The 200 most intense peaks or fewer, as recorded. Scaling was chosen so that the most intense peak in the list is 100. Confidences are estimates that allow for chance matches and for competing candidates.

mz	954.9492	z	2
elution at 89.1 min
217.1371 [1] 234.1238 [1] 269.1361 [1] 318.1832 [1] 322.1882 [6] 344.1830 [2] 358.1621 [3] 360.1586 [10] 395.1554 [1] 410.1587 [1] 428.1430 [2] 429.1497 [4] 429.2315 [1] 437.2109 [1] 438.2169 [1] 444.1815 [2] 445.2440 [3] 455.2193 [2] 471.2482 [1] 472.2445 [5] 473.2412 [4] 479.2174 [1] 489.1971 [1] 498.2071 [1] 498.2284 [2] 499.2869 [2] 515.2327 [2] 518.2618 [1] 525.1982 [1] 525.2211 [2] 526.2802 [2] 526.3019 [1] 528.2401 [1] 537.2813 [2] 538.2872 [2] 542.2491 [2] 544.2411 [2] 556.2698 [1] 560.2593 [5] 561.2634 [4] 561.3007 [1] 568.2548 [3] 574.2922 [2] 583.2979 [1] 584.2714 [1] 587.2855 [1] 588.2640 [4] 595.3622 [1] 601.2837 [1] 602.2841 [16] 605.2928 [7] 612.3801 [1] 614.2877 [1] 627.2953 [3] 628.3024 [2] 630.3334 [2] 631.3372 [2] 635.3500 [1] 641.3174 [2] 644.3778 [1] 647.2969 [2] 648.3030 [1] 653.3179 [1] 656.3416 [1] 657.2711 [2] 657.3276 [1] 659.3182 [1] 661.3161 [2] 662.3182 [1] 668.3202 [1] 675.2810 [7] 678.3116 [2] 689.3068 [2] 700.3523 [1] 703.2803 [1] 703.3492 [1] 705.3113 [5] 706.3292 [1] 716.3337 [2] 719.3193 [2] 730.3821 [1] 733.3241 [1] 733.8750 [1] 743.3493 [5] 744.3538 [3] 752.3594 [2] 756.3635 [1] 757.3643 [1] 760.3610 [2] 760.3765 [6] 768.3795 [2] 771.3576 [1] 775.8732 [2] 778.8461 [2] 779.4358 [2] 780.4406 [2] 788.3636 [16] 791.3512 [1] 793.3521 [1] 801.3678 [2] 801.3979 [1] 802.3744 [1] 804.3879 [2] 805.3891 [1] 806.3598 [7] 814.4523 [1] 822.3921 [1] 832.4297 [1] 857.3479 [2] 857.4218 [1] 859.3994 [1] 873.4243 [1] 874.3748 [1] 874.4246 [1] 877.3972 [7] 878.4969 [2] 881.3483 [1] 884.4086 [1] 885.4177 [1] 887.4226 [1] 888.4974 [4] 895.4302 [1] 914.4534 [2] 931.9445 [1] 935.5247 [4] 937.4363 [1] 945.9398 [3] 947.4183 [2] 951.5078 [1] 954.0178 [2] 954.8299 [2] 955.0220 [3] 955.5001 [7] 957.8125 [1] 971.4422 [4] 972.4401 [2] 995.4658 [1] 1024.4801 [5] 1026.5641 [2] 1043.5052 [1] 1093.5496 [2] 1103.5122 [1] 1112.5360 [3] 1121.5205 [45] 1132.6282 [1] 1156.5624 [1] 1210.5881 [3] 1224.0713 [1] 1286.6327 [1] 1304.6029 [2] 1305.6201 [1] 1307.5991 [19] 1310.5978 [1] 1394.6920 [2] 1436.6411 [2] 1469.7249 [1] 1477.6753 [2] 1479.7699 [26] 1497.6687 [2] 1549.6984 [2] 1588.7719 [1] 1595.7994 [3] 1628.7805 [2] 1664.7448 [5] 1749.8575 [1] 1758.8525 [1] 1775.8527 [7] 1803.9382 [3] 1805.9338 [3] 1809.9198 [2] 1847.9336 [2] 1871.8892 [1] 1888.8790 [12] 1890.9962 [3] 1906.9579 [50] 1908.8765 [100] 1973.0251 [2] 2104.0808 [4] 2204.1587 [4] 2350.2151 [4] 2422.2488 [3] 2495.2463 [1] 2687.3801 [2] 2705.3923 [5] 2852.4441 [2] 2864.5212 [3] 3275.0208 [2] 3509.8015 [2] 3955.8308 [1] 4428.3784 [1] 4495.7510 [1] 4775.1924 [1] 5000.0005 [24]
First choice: MIDIEWPFATHMDFR
ID confidence: 99%
Mods: none
Elemental formula: C88H125N21O23S2
Bond coverage: 11 of 14
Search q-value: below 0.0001
Peak labels:
* 217.1371 = a2
* 322.1882 = y2
* 358.1621 = internal DIE
* 360.1586 = b3
* 437.2109 = y3
* 445.2440 = a4
* 473.2412 = b4
* 544.2411 = internal DIEW
* 568.2548 = y4
* 574.2922 = a5
* 584.2714 = b5-H2O
* 602.2841 = b5
* 705.3113 = y5
* 788.3636 = b6
* 806.3598 = y6
* 877.3972 = y7
* 945.9398 = parent-H2O++
* 1103.5122 = b9
* 1121.5205 = y9
* 1307.5991 = y10
* 1436.6411 = y11
* 1664.7448 = y13
* 1908.8765 = parent

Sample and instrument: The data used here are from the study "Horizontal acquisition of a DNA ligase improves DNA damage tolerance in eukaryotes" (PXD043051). Organism(s): Adineta vaga. Proteolysis was carried out with trypsin. Measurements were performed with timsTOF Pro as the instrument.